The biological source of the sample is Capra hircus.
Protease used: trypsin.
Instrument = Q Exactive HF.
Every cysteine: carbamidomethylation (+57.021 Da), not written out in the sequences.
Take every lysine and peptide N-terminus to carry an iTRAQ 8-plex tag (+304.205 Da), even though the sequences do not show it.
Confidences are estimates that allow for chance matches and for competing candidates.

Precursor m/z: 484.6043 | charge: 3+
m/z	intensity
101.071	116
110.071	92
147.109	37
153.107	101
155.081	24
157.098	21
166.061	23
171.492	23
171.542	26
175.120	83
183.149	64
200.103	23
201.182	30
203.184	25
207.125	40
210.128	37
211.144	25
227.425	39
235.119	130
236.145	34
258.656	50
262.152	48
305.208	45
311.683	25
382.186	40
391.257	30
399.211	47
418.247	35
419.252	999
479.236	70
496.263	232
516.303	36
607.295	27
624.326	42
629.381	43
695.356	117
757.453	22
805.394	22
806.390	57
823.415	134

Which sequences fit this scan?
NPLQAQPHSR
Chance of being right: 99%

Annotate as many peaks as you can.
101.071 [Imm-Q]; 110.071 [Imm-H]; 175.120 [y1]; 183.149 [int PL-CO]; 200.103 [int QA]; 207.125 [int PH-CO]; 211.144 [int PL]; 235.119 [int PH]; 262.152 [y2]; 382.186 [y3-NH3]; 391.257 [a1]; 399.211 [y3]; 419.252 [b1]; 479.236 [y4-NH3]; 496.263 [y4]; 516.303 [b2]; 607.295 [y5-NH3]; 624.326 [y5]; 629.381 [b3]; 695.356 [y6]; 757.453 [b4]; 805.394 [y7-H2O]; 806.390 [y7-NH3]; 823.415 [y7]

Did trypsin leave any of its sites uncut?
Missed cleavages: none.